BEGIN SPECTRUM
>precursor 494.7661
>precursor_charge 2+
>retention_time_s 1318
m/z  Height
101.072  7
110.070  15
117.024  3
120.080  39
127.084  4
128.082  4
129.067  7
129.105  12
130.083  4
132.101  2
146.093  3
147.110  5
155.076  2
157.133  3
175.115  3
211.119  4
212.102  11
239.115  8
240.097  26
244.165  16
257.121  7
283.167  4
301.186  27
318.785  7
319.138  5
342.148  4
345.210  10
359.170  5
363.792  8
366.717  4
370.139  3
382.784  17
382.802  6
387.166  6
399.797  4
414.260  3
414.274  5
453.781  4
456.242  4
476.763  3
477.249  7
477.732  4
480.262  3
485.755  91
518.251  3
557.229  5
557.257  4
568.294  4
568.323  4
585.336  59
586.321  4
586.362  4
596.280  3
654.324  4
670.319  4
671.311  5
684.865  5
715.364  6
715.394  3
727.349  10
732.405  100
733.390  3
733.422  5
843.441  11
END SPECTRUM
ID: QQFGNLGPK - 99%
Elemental formula: C44H69N13O13; Calculated mass: 987.5138 Da; Precursor error: +3.9 ppm; Explained intensity: 67%; Bonds covered: 6 of 8; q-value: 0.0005
Ion assignments:
y1 147.11
y2 244.17
y3 301.19
y4 414.27
y6 585.34
y7 732.41
b2 257.12
y7-17 715.36
y8-17 843.44
b2-18 239.12
b2-17 240.10
b3-17 387.17
b5-18 557.26
b6-18 670.32
b6-17 671.31
b7-18 727.35
a1 101.07
parent-18^2 485.76
internal FGN 319.14
imm. F 120.08

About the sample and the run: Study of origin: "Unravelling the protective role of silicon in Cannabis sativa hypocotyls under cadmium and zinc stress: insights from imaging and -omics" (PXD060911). Species sampled: Cannabis sativa. About 50 mg hypocotyl lysed (PreOmics iST), homogenized, sequentially extracted into 3 cell wall protein fractions, Bradford quantified, 50 µg digested (iST); nanoLC (Eksigent NanoLC-425) coupled to TripleTOF 6600+. The sample: material: hypocotyl; treatment: cadmium + silicon. Proteins were digested with trypsin. Peptides were fragmented with CID and the spectra were recorded on TripleTOF 6600.